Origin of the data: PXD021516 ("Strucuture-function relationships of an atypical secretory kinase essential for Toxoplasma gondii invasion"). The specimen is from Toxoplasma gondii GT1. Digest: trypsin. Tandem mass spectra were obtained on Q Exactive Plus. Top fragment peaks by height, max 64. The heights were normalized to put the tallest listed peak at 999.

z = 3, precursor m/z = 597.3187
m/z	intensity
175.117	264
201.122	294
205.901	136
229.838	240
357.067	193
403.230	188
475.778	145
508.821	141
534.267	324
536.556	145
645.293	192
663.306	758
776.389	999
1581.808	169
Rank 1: DLTQALSATLLEMLDR (confidence 0.90)
Chemical formula: C76H132N20O27S | Bond coverage: 5 of 15 | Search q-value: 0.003 | From protein: Importin-beta N-terminal domain-containing protein (TGGT1_223540, S7UWB9) | Position in protein: 632-647 | Species: Toxoplasma gondii | Measured neutral mass: 1788.934 Da
Peak assignments:
ion	m/z
y1	175.117
a2	201.122
y3	403.230
y4	534.267
y5-H2O	645.293
y5	663.306
y6	776.389